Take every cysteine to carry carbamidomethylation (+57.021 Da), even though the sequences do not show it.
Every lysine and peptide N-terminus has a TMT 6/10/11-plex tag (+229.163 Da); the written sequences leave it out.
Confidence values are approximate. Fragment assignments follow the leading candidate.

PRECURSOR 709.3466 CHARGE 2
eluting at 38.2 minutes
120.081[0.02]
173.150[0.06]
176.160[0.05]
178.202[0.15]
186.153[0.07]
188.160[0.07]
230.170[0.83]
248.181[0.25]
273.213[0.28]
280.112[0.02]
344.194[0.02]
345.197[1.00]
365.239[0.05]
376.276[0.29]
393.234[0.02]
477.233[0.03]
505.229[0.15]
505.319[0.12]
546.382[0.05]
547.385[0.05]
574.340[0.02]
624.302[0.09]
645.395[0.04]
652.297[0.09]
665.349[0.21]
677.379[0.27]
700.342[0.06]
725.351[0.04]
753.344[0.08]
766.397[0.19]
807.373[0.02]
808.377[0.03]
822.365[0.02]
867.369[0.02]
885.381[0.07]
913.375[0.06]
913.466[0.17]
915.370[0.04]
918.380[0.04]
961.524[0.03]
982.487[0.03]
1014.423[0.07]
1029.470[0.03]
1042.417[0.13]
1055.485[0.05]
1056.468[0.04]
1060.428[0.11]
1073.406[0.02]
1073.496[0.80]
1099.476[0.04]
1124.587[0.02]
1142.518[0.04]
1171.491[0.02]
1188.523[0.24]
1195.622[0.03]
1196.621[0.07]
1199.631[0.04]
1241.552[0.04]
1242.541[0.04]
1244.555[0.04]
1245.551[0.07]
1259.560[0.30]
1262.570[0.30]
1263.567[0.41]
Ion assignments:
376.276 → y1
505.319 → y2
665.349 → y3
766.397 → y4
913.466 → y5
1073.496 → y6
345.197 → b1
505.229 → b2
652.297 → b3
753.344 → b4
913.375 → b5
1042.417 → b6
1055.485 → y6-H2O
1056.468 → y6-NH3
477.233 → a2
624.302 → a3
725.351 → a4
885.381 → a5
1014.423 → a6
700.342 → prec-H2O²⁺
120.081 → imm(F)
230.170 → tag ion
Best candidate: N[+0.9840]CFTCEK (confidence 0.99)
Monoisotopic mass: 1416.6783 Da
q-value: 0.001
Organism: Mus musculus
Measured neutral mass: 1416.679 Da
Stretches of unproven order: none

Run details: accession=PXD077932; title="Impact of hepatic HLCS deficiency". Material from Mus musculus was analysed. Sample details: run type: fraction series; material: liver; genotype: Hlcs floxed; time: 24 h fasted; tmt mix: eGFP-injected control and iCre-injected Hlcs liver knockout; fraction: 16. The protease used was trypsin. Measured on Orbitrap Fusion Lumos (HCD).